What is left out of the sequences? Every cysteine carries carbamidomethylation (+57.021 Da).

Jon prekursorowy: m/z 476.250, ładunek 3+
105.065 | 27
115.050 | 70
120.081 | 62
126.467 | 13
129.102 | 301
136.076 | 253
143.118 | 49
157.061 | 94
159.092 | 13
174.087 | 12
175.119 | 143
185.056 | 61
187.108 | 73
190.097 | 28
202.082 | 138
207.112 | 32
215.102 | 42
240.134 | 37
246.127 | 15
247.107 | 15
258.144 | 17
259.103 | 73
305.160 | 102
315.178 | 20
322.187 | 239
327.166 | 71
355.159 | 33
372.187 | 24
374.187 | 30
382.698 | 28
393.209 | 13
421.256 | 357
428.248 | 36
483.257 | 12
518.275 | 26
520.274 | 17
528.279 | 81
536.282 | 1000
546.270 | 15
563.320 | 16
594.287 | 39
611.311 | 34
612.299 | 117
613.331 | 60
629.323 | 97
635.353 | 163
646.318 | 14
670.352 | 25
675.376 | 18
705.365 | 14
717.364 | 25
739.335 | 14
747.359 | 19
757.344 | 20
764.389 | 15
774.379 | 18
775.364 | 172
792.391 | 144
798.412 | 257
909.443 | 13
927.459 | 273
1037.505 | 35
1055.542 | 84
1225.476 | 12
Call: SNGIKEYVDVFR (confidence 0.99)
Mods: none | Formula: C64H99N17O20 | Share of listed intensity explained: 80% | Bond coverage: 11 of 11 | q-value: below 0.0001 | Observed mass: 1425.728 Da | Order not fixed by the main ion series: none
Identified fragments:
120.081 imm F
136.076 imm Y
174.087 a2
175.119 y1
185.056 b2-NH3
187.108 internal VD-CO
202.082 b2
215.102 internal VD
240.134 internal KE-H2O
258.144 internal KE
259.103 b3
305.160 y2-NH3
322.187 y2
355.159 b4-NH3
372.187 b4
421.256 y3
428.248 internal GIKE
483.257 b5-NH3
518.275 y4-H2O
520.274 internal KEYV
528.279 y8(2+)
536.282 y4
611.311 b6-H2O
612.299 b6-NH3
613.331 y10(2+)
629.323 b6
635.353 y5
670.352 y11(2+)
764.389 a7
774.379 b7-H2O
775.364 b7-NH3
792.391 b7
798.412 y6
909.443 y7-H2O
927.459 y7
1055.542 y8

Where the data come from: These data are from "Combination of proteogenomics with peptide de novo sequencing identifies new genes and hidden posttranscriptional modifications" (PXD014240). Taxon: Sordaria macrospora. Recorded for this sample: strain: R19027 (wild type); genotype: wild type; genome: PRJNA391581; material: mycelium; time: 7 days; medium: BMM liquid medium; method: trypsin digestion, pH 8. The proteins had been digested by trypsin.